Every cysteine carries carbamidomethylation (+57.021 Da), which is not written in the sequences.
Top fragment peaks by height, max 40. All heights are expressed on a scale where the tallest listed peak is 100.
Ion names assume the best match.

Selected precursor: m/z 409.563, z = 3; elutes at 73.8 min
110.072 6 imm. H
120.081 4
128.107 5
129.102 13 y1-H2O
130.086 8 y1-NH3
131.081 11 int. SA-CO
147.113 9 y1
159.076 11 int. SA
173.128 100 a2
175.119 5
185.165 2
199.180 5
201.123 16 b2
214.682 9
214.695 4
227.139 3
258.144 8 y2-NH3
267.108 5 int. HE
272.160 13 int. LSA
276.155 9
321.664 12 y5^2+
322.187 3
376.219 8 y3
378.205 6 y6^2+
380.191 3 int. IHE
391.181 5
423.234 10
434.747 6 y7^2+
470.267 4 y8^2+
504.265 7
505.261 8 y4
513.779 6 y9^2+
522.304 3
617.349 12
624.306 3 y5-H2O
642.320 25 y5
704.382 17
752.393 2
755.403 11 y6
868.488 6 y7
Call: SLSALIHETQK
Match confidence: 99%
Chemical formula: C53H91N15O18
Cleavages seen: 8 of 10
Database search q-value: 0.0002
Protein match: Chemotaxis protein (NAMH_1397, B9L601)
Position in protein: 55-65
Stretches of unproven order: S1-L2, T9-Q10

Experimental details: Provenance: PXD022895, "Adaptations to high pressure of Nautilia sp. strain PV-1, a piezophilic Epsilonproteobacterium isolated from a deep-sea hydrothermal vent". Species sampled: Nautilia sp. PV-1. The sample was digested using trypsin. Instrument used: Q Exactive HF.